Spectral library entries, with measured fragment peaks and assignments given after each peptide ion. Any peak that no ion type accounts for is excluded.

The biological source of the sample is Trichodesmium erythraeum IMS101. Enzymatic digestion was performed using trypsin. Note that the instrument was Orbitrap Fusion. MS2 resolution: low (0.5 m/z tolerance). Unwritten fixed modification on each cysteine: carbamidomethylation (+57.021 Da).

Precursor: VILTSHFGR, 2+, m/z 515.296
175.13 / 6 = y1
185.19 / 45 = a2
213.13 / 25 = b2
215.17 / 3 = y2-NH3
232.16 / 3 = y2
258.63 / 4 = y4²⁺
302.17 / 6 = y5²⁺
308.16 / 2 = b3-H2O
326.19 / 5 = b3
352.66 / 7 = y6²⁺
379.20 / 8 = y3
409.21 / 12 = b4-H2O or y7²⁺
465.73 / 3 = y8²⁺
499.27 / 2 = y4-NH3
585.30 / 2 = y5-H2O
586.28 / 5 = y5-NH3
603.31 / 29 = y5
604.33 / 9 = y5 M+1
686.27 / 3 = y6-H2O
687.35 / 3 = y6-NH3
704.32 / 62 = y6
705.30 / 20 = y6 M+1
799.40 / 7 = y7-H2O
817.39 / 100 = y7
818.39 / 42 = y7 M+1
930.42 / 5 = y8
931.41 / 3 = y8 M+1
Estimated probability: 99%